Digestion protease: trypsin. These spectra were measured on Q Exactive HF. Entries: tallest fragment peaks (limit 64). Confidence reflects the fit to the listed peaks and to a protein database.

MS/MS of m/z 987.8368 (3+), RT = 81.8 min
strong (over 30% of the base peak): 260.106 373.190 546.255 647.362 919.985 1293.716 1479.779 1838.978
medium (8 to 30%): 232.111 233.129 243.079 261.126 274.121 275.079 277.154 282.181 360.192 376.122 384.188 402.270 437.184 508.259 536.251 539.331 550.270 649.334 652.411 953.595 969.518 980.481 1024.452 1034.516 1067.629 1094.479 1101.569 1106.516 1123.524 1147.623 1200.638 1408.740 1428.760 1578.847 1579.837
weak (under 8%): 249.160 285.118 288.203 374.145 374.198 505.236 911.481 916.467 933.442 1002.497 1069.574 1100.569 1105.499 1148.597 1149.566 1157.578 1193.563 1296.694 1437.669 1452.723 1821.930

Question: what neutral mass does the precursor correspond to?
Computed: 2960.489 Da. Method: (m/z − 1.00728) × 3.

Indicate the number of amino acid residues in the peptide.
26 residues long.

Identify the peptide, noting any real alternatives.
VC[Carbamidomethyl]LYLTNC[Carbamidomethyl]VPYVADPENSTLLHAALK
Confidence: almost certain, 99%
Alternatives: -

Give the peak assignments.
402.270 [y(4)]; 539.331 [y(5)]; 652.411 [y(6)]; 1067.629 [y(10)]; 1293.716 [y(12)]; 647.362 [y(12)(2+)]; 1408.740 [y(13)]; 1479.779 [y(14)]; 1578.847 [y(15)]; 1838.978 [y(17)]; 919.985 [y(17)(2+)]; 969.518 [y(18)(2+)]; 260.106 [b(2)]; 373.190 [b(3)]; 536.251 [b(4)]; 649.334 [b(5)]; 1024.452 [b(8)]; 1123.524 [b(9)]; 1821.930 [y(17)-NH3]; 911.481 [y(17)-NH3(2+)]; 232.111 [a(2)]; 508.259 [a(4)]; 233.129 [internal PY-CO]; 249.160 [internal LY-CO]; 261.126 [internal PY]; 274.121 [internal C[Carbamidomethyl]L]; 275.079 [internal NC[Carbamidomethyl]]; 277.154 [internal LY]; 360.192 [internal VPY]; 437.184 [internal C[Carbamidomethyl]LY]; 546.255 [internal PYVAD]; 550.270 [internal C[Carbamidomethyl]LYL]; 1579.837 [y(15) M+1]

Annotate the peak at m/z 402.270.
That's y(4) at m/z 402.270, in other words the last 4 residues (AALK), charge 1+.

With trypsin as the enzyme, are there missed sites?
None present.